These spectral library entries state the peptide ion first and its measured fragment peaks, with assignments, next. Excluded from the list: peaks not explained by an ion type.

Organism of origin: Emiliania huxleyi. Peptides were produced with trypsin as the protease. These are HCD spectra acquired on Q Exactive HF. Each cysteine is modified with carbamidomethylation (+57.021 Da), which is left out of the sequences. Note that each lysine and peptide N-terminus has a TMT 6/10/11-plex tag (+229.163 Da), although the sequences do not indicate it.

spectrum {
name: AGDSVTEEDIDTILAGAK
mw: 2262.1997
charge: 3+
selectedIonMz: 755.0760
201.12 = 0.15 (VT internal)
213.09 = 0.07 (TE-H2O internal)
217.08 = 0.10 (DT internal)
229.12 = 0.07 (DI internal)
230.17 = 0.94 (cleaved tag)
231.10 = 0.11 (TE internal)
376.28 = 0.97 (y1)
447.31 = 0.48 (y2)
473.26 = 0.18 (b3)
475.17 = 0.07 (TEED internal)
504.34 = 1.00 (y3)
560.29 = 0.16 (b4)
575.37 = 0.43 (y4)
631.36 = 0.08 (a5)
659.36 = 0.33 (b5)
688.46 = 0.23 (y5)
760.40 = 0.09 (b6)
889.45 = 0.10 (b7)
1133.52 = 0.20 (b9)
}
Reliability: 99%

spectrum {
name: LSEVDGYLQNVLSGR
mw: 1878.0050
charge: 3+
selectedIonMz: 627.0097
112.09 = 0.04 (imm R-NH3)
136.08 = 1.00 (imm Y)
158.09 = 0.16 (y1-NH3)
175.12 = 0.23 (y1)
186.12 = 0.08 (NV-CO internal)
214.12 = 0.05 (NV internal)
215.11 = 0.07 (y2-NH3)
230.17 = 0.37 (cleaved tag)
232.14 = 0.12 (y2)
242.15 = 0.09 (LQ internal)
243.11 = 0.04 (QN internal)
302.15 = 0.07 (y3-NH3)
315.26 = 0.07 (a1)
319.17 = 0.24 (y3)
343.25 = 0.15 (b1)
430.29 = 0.08 (b2)
432.26 = 0.37 (y4)
531.33 = 0.11 (y5)
559.33 = 0.28 (b3)
645.37 = 0.19 (y6)
658.40 = 0.08 (b4)
756.40 = 0.06 (y7-NH3)
773.43 = 0.18 (b5)
830.45 = 0.26 (b6)
965.52 = 0.08 (a7)
993.51 = 0.11 (b7)
}
Reliability: 99%